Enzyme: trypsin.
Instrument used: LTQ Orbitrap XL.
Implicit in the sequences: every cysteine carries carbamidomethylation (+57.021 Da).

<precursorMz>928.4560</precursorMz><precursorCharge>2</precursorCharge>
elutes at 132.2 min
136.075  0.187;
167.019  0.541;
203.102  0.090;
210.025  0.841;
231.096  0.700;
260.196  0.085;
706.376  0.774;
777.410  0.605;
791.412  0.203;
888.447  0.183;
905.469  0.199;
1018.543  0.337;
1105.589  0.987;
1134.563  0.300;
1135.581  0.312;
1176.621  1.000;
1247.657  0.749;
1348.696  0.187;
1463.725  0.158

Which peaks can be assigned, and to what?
[(260.196, "y_2 +IK"), (706.376, "y_6"), (777.410, "y_7 +A"), (905.469, "y_8 +Q"), (1018.543, "y_9 +L"), (1105.589, "y_10 +S"), (1176.621, "y_11 +A"), (1247.657, "y_12 +A"), (1348.696, "y_13 +T"), (1463.725, "y_14 +D"), (888.447, "y_8-NH3"), (136.075, "Y immonium")]

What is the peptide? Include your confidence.
1. YTQDTAASLQAPDAYIK (near certain, 99%)

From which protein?
K(+)/H(+) antiporter subunit D (mrpD, Q88KR2), residues 523 to 539.

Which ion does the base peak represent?
m/z 1176.621 is due to y_11, that is, the last 11 residues (ASLQAPDAYIK), charge 1+.

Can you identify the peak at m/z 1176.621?
Assignment for m/z 1176.621: y_11, i.e. the last 11 residues (ASLQAPDAYIK), charge 1+.

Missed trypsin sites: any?
It has none.